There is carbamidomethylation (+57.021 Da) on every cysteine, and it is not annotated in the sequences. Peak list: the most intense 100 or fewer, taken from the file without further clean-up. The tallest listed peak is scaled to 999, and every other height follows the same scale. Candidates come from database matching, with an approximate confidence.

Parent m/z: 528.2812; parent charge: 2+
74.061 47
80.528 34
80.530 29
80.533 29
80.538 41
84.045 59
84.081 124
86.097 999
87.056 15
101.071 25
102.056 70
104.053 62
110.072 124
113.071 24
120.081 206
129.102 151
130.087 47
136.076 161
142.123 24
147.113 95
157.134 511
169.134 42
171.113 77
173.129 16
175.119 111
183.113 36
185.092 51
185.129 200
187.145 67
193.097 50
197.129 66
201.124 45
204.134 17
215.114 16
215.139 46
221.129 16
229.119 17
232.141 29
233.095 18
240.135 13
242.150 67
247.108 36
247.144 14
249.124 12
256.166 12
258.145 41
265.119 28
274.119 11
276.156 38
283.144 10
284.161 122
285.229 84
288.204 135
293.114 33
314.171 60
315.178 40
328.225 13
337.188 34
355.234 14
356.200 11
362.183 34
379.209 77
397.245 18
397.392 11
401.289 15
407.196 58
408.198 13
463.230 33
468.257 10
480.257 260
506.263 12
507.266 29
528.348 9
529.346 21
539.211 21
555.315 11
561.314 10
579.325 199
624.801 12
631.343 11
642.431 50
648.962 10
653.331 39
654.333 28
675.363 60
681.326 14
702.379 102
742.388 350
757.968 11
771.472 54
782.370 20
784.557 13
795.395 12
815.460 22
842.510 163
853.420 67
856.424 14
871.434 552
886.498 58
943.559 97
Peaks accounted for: y1 +R (175.119), y2 +G (232.141), y3 +F (379.209), y4 +T (480.257), y5 +V (579.325), y6 +Y (742.388), y7 +E (871.434), b2 +AI (185.129), b3 +E (314.171), y2-NH3 (215.114), y3-NH3 (362.183), y4-NH3 (463.230), y5-H2O (561.314), y7-H2O (853.420), a2 (157.134), VT-CO internal (173.129), VT-H2O internal (183.113), VT internal (201.124), TF-CO internal (221.129), TF internal (249.124), EY-CO internal (265.119), EY internal (293.114), imm(T) (74.061), imm(E-H2O) (84.045), imm(L/I) (86.097), imm(E) (102.056), imm(F) (120.081), imm(Y) (136.076)
First choice: AIEYVTFGR
Assignment confidence: 99%
Formula: C49H74N12O14
Error: +2.9 ppm
Bond coverage: 7 of 8
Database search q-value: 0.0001
From protein: Chloride transporter, ClC family (FUT82_07115, A0A0B7GUF3)
Residues: 44-52
Measured neutral mass: 1054.548 Da
Likely co-fragmented peptide: ITAELQIIR (2+), giving b2 (215.139), y2 (288.204), y3 (401.289), y4 (529.346), y5 (642.431), y6 (771.472), y7 (842.510), y8 (943.559)

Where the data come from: Recorded for this sample: organism: Treponema phagedenis; material: cell pellet. Digestion protease: trypsin. MS used: Q Exactive.